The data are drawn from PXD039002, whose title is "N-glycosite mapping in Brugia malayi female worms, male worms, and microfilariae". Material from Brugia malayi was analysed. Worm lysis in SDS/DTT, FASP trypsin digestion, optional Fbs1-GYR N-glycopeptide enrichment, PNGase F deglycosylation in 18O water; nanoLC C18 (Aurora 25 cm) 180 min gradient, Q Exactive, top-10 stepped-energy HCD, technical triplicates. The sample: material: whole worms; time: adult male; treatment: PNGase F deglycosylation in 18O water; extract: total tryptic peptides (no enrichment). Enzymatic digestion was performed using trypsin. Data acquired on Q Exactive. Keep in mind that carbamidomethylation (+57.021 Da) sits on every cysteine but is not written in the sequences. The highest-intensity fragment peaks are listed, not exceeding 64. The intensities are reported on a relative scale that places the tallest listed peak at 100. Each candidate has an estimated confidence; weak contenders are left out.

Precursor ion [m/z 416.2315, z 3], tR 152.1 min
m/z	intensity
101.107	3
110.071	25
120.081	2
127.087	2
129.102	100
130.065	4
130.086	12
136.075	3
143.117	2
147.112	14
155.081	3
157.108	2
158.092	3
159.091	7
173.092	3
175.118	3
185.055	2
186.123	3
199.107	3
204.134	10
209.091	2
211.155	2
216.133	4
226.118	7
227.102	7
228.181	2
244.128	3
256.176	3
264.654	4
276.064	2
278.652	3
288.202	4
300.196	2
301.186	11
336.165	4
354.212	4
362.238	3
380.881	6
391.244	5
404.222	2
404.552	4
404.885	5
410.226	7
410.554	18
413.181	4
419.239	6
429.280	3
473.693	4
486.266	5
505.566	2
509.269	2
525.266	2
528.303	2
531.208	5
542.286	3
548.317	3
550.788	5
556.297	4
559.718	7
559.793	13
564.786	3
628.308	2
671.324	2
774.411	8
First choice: KTDKPEWSKK
Est. probability: 0.99
Mods: none
Formula: C56H91N15O17
Calculated monoisotopic mass: 1245.6717 Da
Backbone bonds with an ion: 7 of 9
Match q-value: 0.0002
Source protein: Bm7540 (Bm1_35060, A0A0H5SLJ5)
Taxon: Brugia malayi
Ions assigned:
147.112,y1
362.238,y3
548.317,y4
774.411,y6
509.269,y8++
559.793,y9++
173.092,b3++
550.788,b9++
129.102,y1-H2O
130.086,y1-NH3
101.107,a1
410.226,prec-H2O+++
410.554,prec-NH3+++
413.181,internal PEW
628.308,internal PEWSK
159.091,imm. W